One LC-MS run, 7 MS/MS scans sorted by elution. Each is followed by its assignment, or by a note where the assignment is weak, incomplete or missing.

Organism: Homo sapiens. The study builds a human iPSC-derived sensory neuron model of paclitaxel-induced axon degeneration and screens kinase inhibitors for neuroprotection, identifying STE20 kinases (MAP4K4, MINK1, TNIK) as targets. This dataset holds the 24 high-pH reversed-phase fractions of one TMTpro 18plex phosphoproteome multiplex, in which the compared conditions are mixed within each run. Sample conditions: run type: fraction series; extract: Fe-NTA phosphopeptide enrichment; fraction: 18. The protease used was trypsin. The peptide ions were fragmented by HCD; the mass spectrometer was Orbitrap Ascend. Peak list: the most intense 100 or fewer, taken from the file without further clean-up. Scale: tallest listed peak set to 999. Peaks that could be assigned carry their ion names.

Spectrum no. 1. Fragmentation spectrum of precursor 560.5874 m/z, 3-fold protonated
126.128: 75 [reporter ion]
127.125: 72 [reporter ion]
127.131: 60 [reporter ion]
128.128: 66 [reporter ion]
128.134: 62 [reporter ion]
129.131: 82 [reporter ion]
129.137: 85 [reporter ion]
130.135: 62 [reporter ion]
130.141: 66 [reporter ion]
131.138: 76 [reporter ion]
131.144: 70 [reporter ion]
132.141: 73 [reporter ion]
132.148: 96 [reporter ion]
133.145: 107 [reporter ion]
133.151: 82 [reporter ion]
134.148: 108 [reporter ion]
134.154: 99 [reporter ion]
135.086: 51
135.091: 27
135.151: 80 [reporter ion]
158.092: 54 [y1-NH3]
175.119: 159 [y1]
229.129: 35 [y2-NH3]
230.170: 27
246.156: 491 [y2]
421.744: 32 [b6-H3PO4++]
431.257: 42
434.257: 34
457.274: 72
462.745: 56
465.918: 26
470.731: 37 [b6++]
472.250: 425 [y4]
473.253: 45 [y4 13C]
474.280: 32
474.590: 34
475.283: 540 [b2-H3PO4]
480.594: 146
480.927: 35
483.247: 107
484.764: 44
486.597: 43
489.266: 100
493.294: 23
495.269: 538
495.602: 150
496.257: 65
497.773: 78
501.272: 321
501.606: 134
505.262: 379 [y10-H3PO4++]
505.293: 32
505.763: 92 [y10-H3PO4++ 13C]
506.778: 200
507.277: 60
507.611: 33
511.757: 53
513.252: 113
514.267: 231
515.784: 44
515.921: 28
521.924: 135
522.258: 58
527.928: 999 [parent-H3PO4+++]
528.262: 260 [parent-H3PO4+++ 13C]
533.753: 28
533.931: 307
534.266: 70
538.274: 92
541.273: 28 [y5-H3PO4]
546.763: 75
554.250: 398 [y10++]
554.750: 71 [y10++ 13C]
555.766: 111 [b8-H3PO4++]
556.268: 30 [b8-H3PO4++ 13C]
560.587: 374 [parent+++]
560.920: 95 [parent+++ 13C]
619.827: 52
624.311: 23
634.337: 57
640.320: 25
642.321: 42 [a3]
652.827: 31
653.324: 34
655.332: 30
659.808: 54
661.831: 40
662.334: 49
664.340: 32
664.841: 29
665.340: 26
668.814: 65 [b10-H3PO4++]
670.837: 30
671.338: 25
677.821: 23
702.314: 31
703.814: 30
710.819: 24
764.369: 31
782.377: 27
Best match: [TMTpro]-TS[Phospho]PGGRTS[Phospho]PEAR (prob. 0.98)
PTMs: a TMTpro tag on the N-terminus, phosphorylation on S2 and phosphorylation on S8
Share of listed intensity explained: 58%
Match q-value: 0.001
Observed mass: 1678.740 Da

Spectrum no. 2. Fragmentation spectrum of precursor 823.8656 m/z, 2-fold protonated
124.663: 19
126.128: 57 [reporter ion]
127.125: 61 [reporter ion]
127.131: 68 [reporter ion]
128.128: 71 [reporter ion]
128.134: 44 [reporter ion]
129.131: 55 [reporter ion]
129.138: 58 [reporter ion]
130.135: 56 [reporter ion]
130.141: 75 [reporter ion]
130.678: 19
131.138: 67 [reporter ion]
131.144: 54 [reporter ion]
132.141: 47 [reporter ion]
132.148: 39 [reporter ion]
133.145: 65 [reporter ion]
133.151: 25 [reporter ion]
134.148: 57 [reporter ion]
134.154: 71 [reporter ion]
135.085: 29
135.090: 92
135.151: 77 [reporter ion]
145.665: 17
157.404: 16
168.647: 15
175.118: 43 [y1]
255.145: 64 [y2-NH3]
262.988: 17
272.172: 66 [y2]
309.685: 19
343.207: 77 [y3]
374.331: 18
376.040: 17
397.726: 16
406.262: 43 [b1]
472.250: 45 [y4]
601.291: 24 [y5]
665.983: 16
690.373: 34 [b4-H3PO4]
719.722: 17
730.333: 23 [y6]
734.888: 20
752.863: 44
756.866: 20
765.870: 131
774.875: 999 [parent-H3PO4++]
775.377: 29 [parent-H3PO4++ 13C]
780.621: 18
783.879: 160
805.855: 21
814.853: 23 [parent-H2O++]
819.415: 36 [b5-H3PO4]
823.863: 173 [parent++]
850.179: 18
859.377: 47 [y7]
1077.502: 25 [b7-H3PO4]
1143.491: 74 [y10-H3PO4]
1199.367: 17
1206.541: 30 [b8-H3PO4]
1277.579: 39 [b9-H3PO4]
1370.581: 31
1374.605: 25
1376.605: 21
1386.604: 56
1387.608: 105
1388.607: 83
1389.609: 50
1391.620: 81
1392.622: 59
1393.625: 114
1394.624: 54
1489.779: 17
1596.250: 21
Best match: [TMTpro]-TSQS[Phospho]EEEEAPR (prob. 0.75); alternatively [TMTpro]-TS[Phospho]QSEEEEAPR (prob. 0.25)
The site of the modification is ambiguous.
Observed mass: 1645.717 Da

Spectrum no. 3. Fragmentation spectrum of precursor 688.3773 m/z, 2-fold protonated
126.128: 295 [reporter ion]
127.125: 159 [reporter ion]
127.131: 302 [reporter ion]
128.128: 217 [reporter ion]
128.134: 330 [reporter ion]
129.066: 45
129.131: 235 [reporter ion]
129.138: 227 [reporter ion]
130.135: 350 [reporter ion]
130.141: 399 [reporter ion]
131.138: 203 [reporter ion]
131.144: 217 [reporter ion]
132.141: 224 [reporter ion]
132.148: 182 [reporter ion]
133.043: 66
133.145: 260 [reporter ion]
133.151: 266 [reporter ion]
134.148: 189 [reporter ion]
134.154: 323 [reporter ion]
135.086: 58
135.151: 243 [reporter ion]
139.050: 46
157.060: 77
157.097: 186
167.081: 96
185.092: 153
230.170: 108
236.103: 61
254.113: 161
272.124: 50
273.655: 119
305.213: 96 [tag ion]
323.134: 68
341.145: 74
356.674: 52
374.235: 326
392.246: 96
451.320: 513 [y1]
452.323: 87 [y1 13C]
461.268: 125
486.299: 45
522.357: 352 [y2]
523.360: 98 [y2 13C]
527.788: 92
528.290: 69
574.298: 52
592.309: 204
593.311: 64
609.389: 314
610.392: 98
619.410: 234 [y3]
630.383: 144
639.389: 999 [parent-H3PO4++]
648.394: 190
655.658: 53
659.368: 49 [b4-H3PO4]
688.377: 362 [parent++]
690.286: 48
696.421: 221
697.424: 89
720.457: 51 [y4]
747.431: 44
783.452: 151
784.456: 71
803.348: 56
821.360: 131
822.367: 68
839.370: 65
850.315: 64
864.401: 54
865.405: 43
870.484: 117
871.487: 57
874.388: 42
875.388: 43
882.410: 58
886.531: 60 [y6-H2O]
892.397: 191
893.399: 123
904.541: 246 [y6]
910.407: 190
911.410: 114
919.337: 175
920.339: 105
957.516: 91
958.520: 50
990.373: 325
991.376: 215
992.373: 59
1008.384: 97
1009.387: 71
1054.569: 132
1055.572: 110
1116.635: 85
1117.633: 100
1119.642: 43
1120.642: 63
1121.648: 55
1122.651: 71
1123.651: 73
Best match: [TMTpro]-S[Phospho]PSTPAK[TMTpro] (prob. 0.95)
PTMs: a TMTpro tag on the N-terminus, phosphorylation on S1 and a TMTpro tag on K7
Share of listed intensity explained: 52%
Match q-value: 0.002
Observed mass: 1374.740 Da

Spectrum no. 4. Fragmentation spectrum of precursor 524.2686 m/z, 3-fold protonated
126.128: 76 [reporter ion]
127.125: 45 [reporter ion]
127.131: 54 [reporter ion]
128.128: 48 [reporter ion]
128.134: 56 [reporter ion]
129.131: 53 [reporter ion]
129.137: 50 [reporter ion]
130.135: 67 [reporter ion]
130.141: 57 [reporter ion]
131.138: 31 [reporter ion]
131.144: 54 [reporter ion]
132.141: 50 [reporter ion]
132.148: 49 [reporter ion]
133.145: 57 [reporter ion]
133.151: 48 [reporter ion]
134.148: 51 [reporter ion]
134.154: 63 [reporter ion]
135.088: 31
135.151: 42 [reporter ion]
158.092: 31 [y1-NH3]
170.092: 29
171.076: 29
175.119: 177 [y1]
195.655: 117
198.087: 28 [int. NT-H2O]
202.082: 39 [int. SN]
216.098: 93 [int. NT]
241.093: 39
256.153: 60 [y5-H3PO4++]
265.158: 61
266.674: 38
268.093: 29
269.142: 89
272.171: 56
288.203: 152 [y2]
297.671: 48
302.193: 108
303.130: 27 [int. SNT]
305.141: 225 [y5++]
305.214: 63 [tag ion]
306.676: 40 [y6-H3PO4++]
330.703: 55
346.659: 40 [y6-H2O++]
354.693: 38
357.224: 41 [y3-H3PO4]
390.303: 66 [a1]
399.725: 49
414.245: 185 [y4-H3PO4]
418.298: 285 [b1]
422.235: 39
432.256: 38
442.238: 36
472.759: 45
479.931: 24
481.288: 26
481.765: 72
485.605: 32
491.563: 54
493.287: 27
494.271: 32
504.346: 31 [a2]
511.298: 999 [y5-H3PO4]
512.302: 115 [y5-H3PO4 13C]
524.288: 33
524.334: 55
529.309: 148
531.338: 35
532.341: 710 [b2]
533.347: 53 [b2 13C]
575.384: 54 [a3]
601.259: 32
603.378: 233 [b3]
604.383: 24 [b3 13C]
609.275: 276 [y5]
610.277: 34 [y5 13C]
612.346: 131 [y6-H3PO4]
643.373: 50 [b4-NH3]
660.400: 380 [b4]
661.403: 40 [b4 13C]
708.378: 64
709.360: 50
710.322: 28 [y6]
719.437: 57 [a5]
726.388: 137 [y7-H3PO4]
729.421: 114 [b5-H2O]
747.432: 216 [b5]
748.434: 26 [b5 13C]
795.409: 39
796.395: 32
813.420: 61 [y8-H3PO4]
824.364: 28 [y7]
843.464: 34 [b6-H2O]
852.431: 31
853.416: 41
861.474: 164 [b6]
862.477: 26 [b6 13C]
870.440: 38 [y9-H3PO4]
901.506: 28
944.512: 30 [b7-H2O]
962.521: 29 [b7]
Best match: [TMTpro]-INAGSNTPGS[Phospho]IR (prob. 0.99)
PTMs: a TMTpro tag on the N-terminus and phosphorylation on S10
Share of listed intensity explained: 78%
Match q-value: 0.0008
Observed mass: 1569.784 Da

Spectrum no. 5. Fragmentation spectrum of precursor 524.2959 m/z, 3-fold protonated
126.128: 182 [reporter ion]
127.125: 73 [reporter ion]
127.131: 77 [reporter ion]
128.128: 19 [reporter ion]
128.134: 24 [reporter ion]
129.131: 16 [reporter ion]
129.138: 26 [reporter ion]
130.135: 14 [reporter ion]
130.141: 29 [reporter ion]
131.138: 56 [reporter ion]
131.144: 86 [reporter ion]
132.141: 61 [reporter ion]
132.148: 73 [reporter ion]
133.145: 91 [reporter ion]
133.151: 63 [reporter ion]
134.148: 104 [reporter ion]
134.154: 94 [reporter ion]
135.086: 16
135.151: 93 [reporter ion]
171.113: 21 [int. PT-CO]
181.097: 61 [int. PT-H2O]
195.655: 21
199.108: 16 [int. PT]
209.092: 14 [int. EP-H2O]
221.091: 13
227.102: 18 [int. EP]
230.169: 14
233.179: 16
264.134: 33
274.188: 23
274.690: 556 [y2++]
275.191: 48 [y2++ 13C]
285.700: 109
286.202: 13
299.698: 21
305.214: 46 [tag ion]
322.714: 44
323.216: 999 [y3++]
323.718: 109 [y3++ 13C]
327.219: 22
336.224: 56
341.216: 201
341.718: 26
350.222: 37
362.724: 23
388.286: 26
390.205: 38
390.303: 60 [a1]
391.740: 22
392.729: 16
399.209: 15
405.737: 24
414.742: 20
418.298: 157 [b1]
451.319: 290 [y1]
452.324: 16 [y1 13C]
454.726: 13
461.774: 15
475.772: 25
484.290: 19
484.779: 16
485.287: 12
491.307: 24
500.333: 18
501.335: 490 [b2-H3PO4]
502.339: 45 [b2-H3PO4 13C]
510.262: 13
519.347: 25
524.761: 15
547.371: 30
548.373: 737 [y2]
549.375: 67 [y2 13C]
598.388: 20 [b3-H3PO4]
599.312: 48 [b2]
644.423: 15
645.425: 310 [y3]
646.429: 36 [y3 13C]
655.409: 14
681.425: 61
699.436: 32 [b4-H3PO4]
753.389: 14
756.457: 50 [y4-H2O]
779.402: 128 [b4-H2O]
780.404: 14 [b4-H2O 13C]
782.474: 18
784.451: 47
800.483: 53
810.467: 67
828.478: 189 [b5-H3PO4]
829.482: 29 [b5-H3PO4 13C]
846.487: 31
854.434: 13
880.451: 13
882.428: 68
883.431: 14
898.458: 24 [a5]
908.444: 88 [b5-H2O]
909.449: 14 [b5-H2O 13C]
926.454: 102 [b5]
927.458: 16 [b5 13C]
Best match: [TMTpro]-IT[Phospho]PTEPPK[TMTpro] (prob. 0.99)
PTMs: a TMTpro tag on the N-terminus, phosphorylation on T2 and a TMTpro tag on K8
Share of listed intensity explained: 80%
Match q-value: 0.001
Observed mass: 1569.866 Da

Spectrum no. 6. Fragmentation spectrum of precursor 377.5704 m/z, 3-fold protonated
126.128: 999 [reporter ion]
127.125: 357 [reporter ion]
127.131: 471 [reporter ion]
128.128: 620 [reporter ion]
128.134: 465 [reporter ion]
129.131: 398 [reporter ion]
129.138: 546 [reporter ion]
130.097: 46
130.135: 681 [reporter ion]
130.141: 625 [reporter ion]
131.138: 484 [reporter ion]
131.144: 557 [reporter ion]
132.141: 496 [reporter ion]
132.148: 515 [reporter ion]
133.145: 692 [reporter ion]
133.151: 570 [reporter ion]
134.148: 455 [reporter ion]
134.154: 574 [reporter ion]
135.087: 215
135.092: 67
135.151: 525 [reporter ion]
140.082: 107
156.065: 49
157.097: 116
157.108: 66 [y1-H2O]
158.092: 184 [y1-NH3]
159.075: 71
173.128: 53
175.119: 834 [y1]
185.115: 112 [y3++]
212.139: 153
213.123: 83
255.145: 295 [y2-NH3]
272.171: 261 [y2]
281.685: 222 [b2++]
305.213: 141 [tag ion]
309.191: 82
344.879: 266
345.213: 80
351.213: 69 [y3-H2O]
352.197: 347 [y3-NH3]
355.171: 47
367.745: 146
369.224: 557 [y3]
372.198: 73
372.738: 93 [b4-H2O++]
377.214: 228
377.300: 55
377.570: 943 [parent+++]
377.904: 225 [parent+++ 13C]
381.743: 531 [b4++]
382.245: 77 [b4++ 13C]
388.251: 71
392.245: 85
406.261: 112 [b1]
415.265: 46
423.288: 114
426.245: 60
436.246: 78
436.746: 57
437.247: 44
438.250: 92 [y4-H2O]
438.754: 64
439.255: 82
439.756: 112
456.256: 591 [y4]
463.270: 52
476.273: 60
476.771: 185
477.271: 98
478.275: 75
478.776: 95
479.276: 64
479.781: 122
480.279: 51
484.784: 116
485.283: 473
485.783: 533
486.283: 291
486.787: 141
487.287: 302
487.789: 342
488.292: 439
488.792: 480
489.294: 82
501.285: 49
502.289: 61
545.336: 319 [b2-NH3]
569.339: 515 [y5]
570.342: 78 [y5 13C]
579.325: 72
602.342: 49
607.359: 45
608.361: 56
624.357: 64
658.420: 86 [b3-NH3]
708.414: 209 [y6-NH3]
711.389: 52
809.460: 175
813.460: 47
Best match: [TMTpro]-TRLSPPR (prob. 0.99)
PTMs: a TMTpro tag on the N-terminus
Share of listed intensity explained: 70%
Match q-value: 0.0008
Observed mass: 1129.689 Da

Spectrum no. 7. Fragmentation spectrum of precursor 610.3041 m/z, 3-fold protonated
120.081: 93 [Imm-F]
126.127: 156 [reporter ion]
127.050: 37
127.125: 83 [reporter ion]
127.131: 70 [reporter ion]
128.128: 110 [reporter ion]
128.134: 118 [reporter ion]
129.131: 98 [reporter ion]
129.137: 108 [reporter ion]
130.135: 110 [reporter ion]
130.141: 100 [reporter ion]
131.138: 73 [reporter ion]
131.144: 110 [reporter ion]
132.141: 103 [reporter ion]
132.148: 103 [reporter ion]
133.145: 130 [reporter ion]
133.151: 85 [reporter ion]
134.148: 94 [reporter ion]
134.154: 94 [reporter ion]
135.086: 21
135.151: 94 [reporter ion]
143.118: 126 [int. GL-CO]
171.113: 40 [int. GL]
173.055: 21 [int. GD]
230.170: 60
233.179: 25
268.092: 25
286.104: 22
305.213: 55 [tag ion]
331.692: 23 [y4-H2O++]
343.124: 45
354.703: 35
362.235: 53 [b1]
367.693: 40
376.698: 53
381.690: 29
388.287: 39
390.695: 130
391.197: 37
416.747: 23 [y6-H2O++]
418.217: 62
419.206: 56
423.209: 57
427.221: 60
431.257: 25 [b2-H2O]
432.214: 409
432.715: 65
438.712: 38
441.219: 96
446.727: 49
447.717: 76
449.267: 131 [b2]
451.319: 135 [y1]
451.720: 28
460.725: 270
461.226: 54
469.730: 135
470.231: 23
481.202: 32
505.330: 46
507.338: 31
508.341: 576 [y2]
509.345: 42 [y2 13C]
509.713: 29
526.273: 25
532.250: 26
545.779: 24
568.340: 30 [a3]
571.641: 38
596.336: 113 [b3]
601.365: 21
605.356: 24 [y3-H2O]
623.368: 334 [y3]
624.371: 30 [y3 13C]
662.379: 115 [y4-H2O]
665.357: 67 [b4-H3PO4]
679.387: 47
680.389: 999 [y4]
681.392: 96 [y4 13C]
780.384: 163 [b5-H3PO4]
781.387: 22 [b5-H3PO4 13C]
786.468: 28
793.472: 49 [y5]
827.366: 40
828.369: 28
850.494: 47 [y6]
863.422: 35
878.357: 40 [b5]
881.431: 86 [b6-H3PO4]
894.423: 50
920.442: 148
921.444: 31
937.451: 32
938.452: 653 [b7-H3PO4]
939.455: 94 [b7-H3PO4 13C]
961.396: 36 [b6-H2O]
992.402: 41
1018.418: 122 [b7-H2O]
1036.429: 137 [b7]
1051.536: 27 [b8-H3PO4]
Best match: [TMTpro]-GSFS[Phospho]DTGLGDGK[TMTpro] (prob. 0.99)
PTMs: a TMTpro tag on the N-terminus, phosphorylation on S4 and a TMTpro tag on K12
Share of listed intensity explained: 70%
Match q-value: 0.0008
Observed mass: 1827.890 Da